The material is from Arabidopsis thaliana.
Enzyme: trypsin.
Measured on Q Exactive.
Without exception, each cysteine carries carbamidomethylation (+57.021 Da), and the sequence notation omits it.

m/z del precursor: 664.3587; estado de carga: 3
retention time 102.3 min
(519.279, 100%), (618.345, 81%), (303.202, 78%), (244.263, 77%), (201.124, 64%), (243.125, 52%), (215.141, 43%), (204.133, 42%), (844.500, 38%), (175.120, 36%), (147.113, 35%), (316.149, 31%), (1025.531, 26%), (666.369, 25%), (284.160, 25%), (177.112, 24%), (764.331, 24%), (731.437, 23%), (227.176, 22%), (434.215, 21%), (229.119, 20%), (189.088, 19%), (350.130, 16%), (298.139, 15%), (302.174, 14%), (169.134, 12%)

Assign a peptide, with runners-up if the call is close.
IDSLDDFVLELIVTDVGK (confidence 99%)

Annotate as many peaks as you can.
147.113 y1 | 201.124 a2 | 204.133 y2 | 227.176 int(LI) | 229.119 b2 | 298.139 b3-H2O | 303.202 y3 | 316.149 b3 | 519.279 y5 | 618.345 y6 | 731.437 y7 | 844.500 y8

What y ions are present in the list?
y1, y2, y3, y5, y6, y7 and y8.

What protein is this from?
Pleckstrin homology (PH) domain-containing protein (DL4605C, F4JNE2), residues 2682 to 2699; number of other genes with the same peptide: 5.

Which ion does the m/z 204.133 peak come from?
Ion: y2. m/z: 204.133. Corresponds to the last 2 residues (GK), charge 1+.